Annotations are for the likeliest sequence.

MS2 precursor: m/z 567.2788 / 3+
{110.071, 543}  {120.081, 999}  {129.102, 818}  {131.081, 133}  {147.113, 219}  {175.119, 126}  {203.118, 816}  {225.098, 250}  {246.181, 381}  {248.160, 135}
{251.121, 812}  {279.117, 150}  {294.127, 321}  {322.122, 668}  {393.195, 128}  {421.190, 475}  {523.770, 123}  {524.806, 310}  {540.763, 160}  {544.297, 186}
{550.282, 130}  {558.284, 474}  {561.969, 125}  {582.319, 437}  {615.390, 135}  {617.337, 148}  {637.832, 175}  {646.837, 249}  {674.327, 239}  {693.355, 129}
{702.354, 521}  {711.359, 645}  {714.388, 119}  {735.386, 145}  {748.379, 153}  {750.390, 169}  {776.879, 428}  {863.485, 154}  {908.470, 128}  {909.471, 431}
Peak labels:
y1+ 147.113
y2+ 248.160
y7+ 735.386
y8+ 863.485
y10++ 524.806
y11++ 582.319
y12++ 646.837
y13++ 711.359
y14++ 776.879
b2+ 279.117
y1-H2O+ 129.102
y12-H2O++ 637.832
y13-H2O++ 702.354
a2+ 251.121
F immonium 120.081
Best candidate: FMEEN[Deamidated]GKKEGVTTTK (prob. 0.98)
Modifications: deamidation on N5 | Explained intensity: 48% | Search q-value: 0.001 | Protein: Peptidyl-prolyl cis-trans isomerase (Amuc_1282, B2URM2) | Protein positions: 128-142 | Protein's organism: Akkermansia muciniphila | Order not shown by the fragments: G6-K7, E9-T13

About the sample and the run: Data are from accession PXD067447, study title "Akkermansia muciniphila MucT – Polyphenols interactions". Species: Akkermansia muciniphila ATCC BAA-835. Experimental condition: strain: MucT (ATCC BAA-835); material: cells; medium: basal medium; treatment: vehicle control; time: 21 h. Cleavage enzyme: trypsin. Acquired on Orbitrap Exploris 480 with HCD.